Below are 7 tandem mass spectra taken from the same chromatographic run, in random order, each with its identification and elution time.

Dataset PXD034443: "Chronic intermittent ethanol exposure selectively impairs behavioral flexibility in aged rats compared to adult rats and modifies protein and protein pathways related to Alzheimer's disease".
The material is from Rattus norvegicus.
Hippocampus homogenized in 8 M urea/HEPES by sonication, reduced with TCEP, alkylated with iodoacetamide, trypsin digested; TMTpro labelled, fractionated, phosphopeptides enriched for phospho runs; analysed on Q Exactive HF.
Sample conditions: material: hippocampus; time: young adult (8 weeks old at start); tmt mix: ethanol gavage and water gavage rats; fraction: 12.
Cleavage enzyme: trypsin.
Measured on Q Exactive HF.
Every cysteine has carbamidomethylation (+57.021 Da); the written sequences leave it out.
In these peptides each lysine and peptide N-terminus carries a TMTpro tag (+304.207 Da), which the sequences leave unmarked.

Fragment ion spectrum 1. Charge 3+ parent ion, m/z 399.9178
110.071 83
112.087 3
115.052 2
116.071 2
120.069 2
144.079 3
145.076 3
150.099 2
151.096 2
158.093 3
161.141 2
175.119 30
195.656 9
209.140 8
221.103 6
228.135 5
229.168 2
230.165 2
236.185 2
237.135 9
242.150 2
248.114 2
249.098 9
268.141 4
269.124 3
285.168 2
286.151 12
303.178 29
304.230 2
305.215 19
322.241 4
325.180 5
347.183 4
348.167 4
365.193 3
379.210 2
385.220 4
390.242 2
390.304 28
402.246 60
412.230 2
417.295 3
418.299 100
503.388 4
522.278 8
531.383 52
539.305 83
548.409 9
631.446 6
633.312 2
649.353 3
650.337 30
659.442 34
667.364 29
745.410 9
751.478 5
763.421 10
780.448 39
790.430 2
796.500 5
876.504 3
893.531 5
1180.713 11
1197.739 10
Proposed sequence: ILQHVQR (confident, 99%)
Marked peaks: 110.071 imm H, 112.087 imm R-NH3, 158.093 y1-NH3, 175.119 y1, 209.140 internal-HV-CO, 228.135 internal-VQ, 237.135 internal-HV, 242.150 internal-LQ, 285.168 y2-H2O, 286.151 y2-NH3, 303.178 y2, 305.215 cleaved tag, 365.193 internal-QHV, 379.210 internal-LQH, 385.220 y3-NH3, 390.242 b4-NH3^2, 390.304 a1, 402.246 y3, 418.299 b1, 503.388 a2, 522.278 y4-NH3, 531.383 b2, 539.305 y4, 631.446 a3, 650.337 y5-NH3, 659.442 b3, 667.364 y5, 763.421 y6-NH3, 780.448 y6, 796.500 b4, 1197.739 precursor
RT (min): 36.1

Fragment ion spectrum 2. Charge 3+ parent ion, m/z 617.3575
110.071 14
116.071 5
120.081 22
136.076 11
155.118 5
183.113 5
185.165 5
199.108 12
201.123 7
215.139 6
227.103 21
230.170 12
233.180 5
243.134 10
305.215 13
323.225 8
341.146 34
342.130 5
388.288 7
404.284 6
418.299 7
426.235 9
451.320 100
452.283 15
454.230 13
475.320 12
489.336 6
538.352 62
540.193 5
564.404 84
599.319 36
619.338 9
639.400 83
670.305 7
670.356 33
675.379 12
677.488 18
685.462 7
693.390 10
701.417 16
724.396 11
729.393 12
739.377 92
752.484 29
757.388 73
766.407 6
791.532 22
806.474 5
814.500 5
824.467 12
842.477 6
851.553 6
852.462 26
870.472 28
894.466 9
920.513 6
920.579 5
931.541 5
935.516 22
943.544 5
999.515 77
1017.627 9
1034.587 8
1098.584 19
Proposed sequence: FM(+15.99)ASIEVITSK (confident, 99%)
Marked peaks: 120.081 imm F, 183.113 internal-SI-H2O, 201.123 internal-SI, 215.139 internal-IT, 243.134 internal-IE, 305.215 cleaved tag, 451.320 y1, 452.283 b1, 538.352 y2, 599.319 b2, 639.400 y3, 670.356 b3, 693.390 b4-CH4SO, 729.393 a4, 739.377 b4-H2O, 752.484 y4, 757.388 b4, 806.474 b5-CH4SO, 842.477 a5, 851.553 y5, 852.462 b5-H2O, 870.472 b5, 935.516 b6-CH4SO, 999.515 b6, 1034.587 b7-CH4SO, 1098.584 b7
RT (min): 82.4

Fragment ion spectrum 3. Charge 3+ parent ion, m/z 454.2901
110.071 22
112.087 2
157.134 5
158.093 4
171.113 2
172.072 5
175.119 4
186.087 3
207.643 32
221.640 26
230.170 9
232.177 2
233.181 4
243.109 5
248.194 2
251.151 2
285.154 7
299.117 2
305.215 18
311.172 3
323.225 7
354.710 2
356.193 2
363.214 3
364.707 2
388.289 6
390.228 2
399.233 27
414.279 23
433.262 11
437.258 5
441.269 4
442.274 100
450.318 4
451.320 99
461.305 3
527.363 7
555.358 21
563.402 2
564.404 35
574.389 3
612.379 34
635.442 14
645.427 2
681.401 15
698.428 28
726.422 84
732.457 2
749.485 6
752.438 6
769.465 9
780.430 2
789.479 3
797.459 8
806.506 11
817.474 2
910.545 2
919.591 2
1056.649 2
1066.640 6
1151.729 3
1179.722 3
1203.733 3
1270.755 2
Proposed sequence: HLGNAIK (confident, 99%)
Marked peaks: 110.071 imm H, 158.093 internal-NA-CO, 171.113 internal-LG, 172.072 internal-GN, 186.087 internal-NA, 221.640 b1^2, 243.109 internal-GNA, 285.154 internal-LGN, 305.215 cleaved tag, 354.710 b4-H2O^2, 356.193 internal-LGNA, 390.228 b5-H2O^2, 399.233 b5^2, 414.279 a1, 442.274 b1, 451.320 y1, 527.363 a2, 555.358 b2, 564.404 y2, 612.379 b3, 635.442 y3, 698.428 a4, 726.422 b4, 732.457 y4-NH3, 749.485 y4, 769.465 a5, 780.430 b5-NH3, 789.479 y5-NH3, 797.459 b5, 806.506 y5, 910.545 b6, 919.591 y6
RT (min): 38.2

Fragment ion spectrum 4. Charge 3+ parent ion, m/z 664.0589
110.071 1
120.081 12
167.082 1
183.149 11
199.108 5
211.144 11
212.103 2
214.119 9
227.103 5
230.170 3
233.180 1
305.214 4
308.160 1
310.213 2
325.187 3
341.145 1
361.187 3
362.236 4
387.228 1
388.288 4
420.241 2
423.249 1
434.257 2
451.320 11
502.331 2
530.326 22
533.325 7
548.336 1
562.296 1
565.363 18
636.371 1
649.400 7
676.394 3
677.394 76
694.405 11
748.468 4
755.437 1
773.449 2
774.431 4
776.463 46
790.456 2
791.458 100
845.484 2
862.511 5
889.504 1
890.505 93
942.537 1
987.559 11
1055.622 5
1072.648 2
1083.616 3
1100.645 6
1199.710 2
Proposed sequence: GPAFVNPLVPENK (confident, 99%)
Marked peaks: 120.081 imm F, 183.149 internal-PL-CO, 199.108 internal-PE-CO, 211.144 internal-PL, 212.103 internal-NP, 214.119 internal-VN, 227.103 internal-PE, 305.214 cleaved tag, 310.213 internal-PLV, 325.187 internal-NPL, 341.145 internal-PEN, 361.187 internal-FVN, 362.236 b1, 387.228 y4-H2O^2, 451.320 y1, 502.331 a3, 530.326 b3, 548.336 y2-NH3, 565.363 y2, 649.400 a4, 676.394 y3-H2O, 677.394 b4, 694.405 y3, 748.468 a5, 773.449 y4-H2O, 774.431 y4-NH3, 776.463 b5, 791.458 y4, 862.511 a6, 890.505 b6, 987.559 b7, 1072.648 a8, 1083.616 b8-NH3, 1100.645 b8, 1199.710 b9
RT (min): 81.2

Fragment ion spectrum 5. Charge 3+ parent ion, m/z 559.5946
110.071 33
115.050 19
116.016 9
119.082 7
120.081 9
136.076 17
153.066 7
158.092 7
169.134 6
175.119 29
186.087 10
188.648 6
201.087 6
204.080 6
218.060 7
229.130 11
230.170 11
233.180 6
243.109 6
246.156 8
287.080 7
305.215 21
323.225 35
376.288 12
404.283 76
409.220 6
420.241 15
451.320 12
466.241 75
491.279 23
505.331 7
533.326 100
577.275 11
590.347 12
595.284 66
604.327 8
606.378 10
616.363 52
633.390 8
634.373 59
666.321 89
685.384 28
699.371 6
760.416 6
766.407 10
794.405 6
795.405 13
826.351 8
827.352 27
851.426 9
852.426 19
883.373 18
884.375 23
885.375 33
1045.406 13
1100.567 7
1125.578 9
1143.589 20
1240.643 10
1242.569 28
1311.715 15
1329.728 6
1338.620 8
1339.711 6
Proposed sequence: VETCGCAEGYAR (confident, 99%)
Marked peaks: 136.076 imm Y, 158.092 y1-NH3, 175.119 y1, 201.087 internal-AE, 218.060 internal-CG, 229.130 y2-NH3, 246.156 y2, 305.215 cleaved tag, 376.288 a1, 404.283 b1, 409.220 y3, 466.241 y4, 505.331 a2, 533.326 b2, 577.275 y5-H2O, 595.284 y5, 606.378 a3, 616.363 b3-H2O, 634.373 b3, 666.321 y6, 766.407 a4, 794.405 b4, 826.351 y7, 851.426 b5, 883.373 y8
RT (min): 38.4

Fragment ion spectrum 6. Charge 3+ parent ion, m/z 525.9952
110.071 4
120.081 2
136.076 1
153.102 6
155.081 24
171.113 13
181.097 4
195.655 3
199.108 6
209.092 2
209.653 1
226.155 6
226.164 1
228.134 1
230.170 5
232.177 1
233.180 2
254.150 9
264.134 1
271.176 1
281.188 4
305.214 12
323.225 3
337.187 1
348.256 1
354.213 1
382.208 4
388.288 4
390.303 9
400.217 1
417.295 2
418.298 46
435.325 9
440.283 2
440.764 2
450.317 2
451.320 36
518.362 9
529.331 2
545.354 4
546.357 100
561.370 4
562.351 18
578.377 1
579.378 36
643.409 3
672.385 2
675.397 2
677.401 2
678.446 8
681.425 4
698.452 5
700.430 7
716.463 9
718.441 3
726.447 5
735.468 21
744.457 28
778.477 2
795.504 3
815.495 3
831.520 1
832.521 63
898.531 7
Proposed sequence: LQPTPGVQK (confident, 99%)
Marked peaks: 155.081 internal-PG, 171.113 internal-PT-CO, 181.097 internal-PT-H2O, 199.108 internal-PT, 226.164 y1^2, 228.134 internal-VQ, 254.150 internal-PGV, 305.214 cleaved tag, 382.208 internal-PGVQ, 390.303 a1, 418.298 b1, 451.320 y1, 518.362 a2, 529.331 b2-NH3, 546.357 b2, 561.370 y2-H2O, 562.351 y2-NH3, 579.378 y2, 643.409 b3, 678.446 y3, 716.463 a4, 718.441 y4-NH3, 726.447 b4-H2O, 735.468 y4, 744.457 b4, 815.495 y5-NH3, 832.521 y5, 898.531 b6
RT (min): 53.9

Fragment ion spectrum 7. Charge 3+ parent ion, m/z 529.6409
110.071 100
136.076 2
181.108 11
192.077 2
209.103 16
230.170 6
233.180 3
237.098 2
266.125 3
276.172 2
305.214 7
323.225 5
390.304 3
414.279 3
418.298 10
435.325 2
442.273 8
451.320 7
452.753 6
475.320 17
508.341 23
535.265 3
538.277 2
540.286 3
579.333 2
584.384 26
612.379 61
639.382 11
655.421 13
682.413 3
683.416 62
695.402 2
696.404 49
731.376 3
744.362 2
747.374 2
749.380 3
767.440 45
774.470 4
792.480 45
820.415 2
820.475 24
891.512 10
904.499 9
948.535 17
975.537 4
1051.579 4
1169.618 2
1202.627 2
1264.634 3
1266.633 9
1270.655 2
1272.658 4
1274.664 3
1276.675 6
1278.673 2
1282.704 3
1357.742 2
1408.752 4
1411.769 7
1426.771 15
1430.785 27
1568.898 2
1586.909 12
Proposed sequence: LGHAHAGMGK (confident, 99%)
Marked peaks: 110.071 imm H, 181.108 internal-HA-CO, 209.103 internal-HA, 266.125 internal-GHA, 305.214 cleaved tag, 390.304 a1, 418.298 b1, 451.320 y1, 452.753 y6^2, 475.320 b2, 508.341 y2, 540.286 b8^2, 584.384 a3, 612.379 b3, 639.382 y3, 655.421 a4, 683.416 b4, 696.404 y4, 767.440 y5, 792.480 a5, 820.475 b5, 891.512 b6, 904.499 y6, 948.535 b7, 975.537 y7, 1169.618 y9, 1586.909 precursor
RT (min): 30.8